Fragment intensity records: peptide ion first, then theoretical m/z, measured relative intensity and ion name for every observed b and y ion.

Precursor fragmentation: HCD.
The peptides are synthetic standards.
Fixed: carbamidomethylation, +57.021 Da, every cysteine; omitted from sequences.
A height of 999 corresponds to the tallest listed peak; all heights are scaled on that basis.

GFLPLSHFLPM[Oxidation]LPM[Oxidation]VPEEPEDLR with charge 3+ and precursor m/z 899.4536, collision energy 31
175.119	70	y1
205.097	100	b2
288.203	480	y2
318.181	40	b3
403.230	30	y3
492.735	80	y8^2+
542.269	30	y9^2+
555.311	40	b10^2+
615.350	30	b6
628.828	40	b11^2+
629.325	270	y5
664.314	120	y11^2+
685.370	20	b12^2+
720.856	20	y12^2+
752.409	50	b7
758.368	130	y6
842.900	30	y14^2+
887.411	50	y7
984.463	999	y8
1012.561	280	b9
1083.532	140	y9
1230.567	40	y10
1256.650	70	b11
1327.620	150	y11
1369.734	100	b12
1440.704	20	y12

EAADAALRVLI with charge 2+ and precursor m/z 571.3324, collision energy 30
132.102	410	y1
201.087	539	b2
245.186	290	y2
272.124	120	b3
344.254	20	y3
399.709	90	b8^2+
449.243	110	b9^2+
500.355	400	y4
529.225	40	b6
613.440	699	y5
684.477	999	y6
755.514	819	y7
798.410	120	b8
870.541	709	y8
897.479	320	b9
941.578	639	y9
1010.563	170	b10
1012.615	40	y10

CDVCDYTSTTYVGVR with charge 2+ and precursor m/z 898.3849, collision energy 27
175.119	190	y1
274.187	30	y2
276.065	779	b2
331.209	629	y3
375.133	819	b3
430.277	280	y4
535.164	180	b4
593.341	200	y5
650.191	210	b5
694.388	300	y6
711.322	30	y12^2+
760.856	50	y13^2+
795.436	290	y7
813.254	160	b6
882.468	799	y8
914.302	110	b7
983.516	999	y9
1146.579	569	y10
1261.606	609	y11
1421.637	789	y12
1465.561	30	b12
1520.705	110	y13

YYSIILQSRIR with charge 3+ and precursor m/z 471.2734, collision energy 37
175.119	220	y1
288.203	50	y2
327.134	50	b2
330.201	20	y5^2+
386.743	130	y6^2+
443.285	300	y7^2+
444.304	10	y3
499.827	180	y8^2+
531.336	60	y4
543.343	999	y9^2+
624.875	310	y10^2+
659.395	90	y5
772.479	160	y6
885.563	90	y7

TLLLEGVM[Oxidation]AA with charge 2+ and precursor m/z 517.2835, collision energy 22
161.092	987	y2
215.139	999	b2
308.127	597	y3
328.223	475	b3
441.307	317	b4
464.217	280	y5
570.350	292	b5
593.260	329	y6
706.344	390	y7
726.440	524	b7
819.428	609	y8
873.475	853	b8
944.512	231	b9

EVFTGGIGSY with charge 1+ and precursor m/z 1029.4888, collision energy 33
182.081	749	y1
229.118	999	b2
269.113	485	y2
326.135	470	y3
376.187	455	b3
439.219	147	y4
477.234	162	b4
496.240	132	y5
534.256	88	b5
553.262	132	y6
591.277	838	b6
654.309	118	y7
704.361	176	b7

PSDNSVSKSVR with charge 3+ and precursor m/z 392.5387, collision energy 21
175.119	30	y1
185.092	40	b2
245.161	20	y4^2+
274.187	10	y2
288.677	90	y5^2+
300.119	20	b3
338.211	10	y6^2+
361.219	140	y3
381.727	20	y7^2+
414.162	20	b4
438.749	100	y8^2+
489.314	60	y4
496.262	230	y9^2+
501.194	130	b5
539.778	999	y10^2+
576.346	290	y5
600.262	20	b6
675.415	30	y6
762.447	20	y7

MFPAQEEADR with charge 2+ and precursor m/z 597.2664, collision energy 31
175.119	130	y1
279.116	100	b2
361.183	50	y3
374.167	20	y6^2+
458.212	999	y8^2+
490.226	100	y4
531.746	70	y9^2+
619.268	160	y5
747.327	290	y6
818.364	330	y7
915.417	869	y8
1062.485	30	y9

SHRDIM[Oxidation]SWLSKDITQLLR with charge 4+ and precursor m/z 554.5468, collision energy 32
175.119	220	y1
225.098	180	b2
248.617	160	b4^2+
288.203	190	y2
305.159	250	b5^2+
315.700	50	y5^2+
378.677	579	b6^2+
381.199	40	b3
401.287	390	y3
422.193	180	b7^2+
491.570	290	b12^3+
493.803	150	y8^2+
496.226	220	b4
515.232	270	b8^2+
529.265	40	b13^3+
529.346	609	y4
537.319	250	y9^2+
562.947	20	b14^3+
571.774	150	b9^2+
593.861	400	y10^2+
609.310	240	b5
615.290	80	b10^2+
630.393	999	y5
664.363	140	y16^3+
686.901	170	y11^2+
710.049	20	y17^3+
730.417	280	y12^2+
736.851	330	b12^2+
743.477	300	y6
756.346	130	b6
793.393	50	b13^2+
803.935	40	y13^2+
843.378	120	b7
843.917	20	b14^2+
858.504	549	y7
986.599	90	y8
1029.457	90	b8
1073.631	180	y9
1142.541	60	b9
1186.715	60	y10

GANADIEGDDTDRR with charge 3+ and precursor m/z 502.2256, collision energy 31
129.066	220	b2
166.114	70	y2^2+
175.119	190	y1
243.109	180	b3
274.151	80	y4^2+
314.146	50	b4
331.220	270	y2
331.664	160	y5^2+
417.689	330	y7^2+
482.210	420	y8^2+
538.752	909	y9^2+
547.295	50	y4
596.265	999	y10^2+
631.784	639	y11^2+
662.322	40	y5
688.805	979	y12^2+

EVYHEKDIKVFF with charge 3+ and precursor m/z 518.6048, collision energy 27
166.086	999	y1
229.118	100	b2
313.155	370	y2
412.223	20	y3
448.766	70	y7^2+
451.206	10	b7^2+
529.241	20	b4
540.318	140	y4
571.796	60	b9^2+
581.816	450	y9^2+
621.330	80	b10^2+
653.402	130	y5
658.283	20	b5
663.348	989	y10^2+
694.864	200	b11^2+
712.882	100	y11^2+
768.429	110	y6
786.378	30	b6
896.524	30	y7
1025.567	40	y8

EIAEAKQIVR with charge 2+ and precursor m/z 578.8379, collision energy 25
175.119	189	y1
243.134	226	b2
274.187	57	y2
314.171	113	b3
357.735	57	y6^2+
387.271	75	y3
422.256	113	y7^2+
443.214	132	b4
457.775	999	y8^2+
514.251	57	b5
514.317	283	y9^2+
515.330	264	y4
643.425	302	y5
714.462	452	y6
770.404	19	b7
843.505	283	y7
883.488	57	b8
914.542	659	y8
982.557	75	b9

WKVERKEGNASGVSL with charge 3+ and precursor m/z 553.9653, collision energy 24
132.102	290	y1
219.134	739	y2
315.182	30	b2
414.250	10	b3
481.251	50	y10^2+
599.820	20	b10^2+
643.336	30	b11^2+
671.847	180	b12^2+
673.357	40	y13^2+
721.381	999	b13^2+
737.405	10	y14^2+
764.897	480	b14^2+
1127.596	30	b9